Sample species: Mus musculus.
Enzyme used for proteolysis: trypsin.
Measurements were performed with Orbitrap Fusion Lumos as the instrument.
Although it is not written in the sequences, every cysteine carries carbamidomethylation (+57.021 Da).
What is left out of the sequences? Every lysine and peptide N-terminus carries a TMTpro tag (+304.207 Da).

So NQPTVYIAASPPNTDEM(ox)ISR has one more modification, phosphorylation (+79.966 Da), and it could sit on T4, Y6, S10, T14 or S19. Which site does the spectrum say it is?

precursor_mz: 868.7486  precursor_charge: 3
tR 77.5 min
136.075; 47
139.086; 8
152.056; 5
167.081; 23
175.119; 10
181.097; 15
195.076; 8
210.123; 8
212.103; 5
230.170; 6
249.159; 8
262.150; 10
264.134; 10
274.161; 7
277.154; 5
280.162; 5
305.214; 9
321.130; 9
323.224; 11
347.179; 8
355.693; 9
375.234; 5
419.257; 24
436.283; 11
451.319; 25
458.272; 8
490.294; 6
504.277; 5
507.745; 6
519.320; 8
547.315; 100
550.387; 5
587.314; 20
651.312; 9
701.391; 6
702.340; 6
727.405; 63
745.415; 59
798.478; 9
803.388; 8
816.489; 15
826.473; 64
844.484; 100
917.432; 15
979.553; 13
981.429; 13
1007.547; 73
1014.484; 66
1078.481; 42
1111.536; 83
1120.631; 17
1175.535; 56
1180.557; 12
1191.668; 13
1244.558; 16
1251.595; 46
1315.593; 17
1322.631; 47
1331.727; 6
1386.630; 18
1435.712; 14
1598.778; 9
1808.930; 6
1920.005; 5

The peptide is NQPTVYIAAS(ph)PPNTDEM(ox)ISR, with the modification on S10. Putting the modification on S10 matches b6 at 1007.547, b7 at 1120.631 and b8 at 1191.668; putting it on Y6 does not. The assignment to S10 agrees with y8 at 981.429, y9 at 1078.481 and y10 at 1175.535, while the assignment to T14 does not. The observation of b4 at 745.415, b5 at 844.484 and b6 at 1007.547 is consistent with S10 and inconsistent with T4.

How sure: 99%
Peak assignments:
136.075 → Imm-Y
175.119 → y1
212.103 → int(PN)
249.159 → int(YI-CO)
262.150 → y2
277.154 → int(YI)
305.214 → whole tag
375.234 → y3
419.257 → b1
458.272 → y4-CH4SO
519.320 → a2
547.315 → b2
587.314 → y5-CH4SO
651.312 → y5
702.340 → y6-CH4SO
727.405 → b4-H2O
745.415 → b4
803.388 → y7-CH4SO
816.489 → a5
826.473 → b5-H2O
844.484 → b5
917.432 → y8-CH4SO
979.553 → a6
981.429 → y8
1007.547 → b6
1014.484 → y9-CH4SO
1078.481 → y9
1111.536 → y10-CH4SO
1120.631 → b7
1175.535 → y10
1191.668 → b8
1244.558 → y11-H3PO4
1315.593 → y12-H3PO4
1331.727 → b10-H3PO4
1386.630 → y13-H3PO4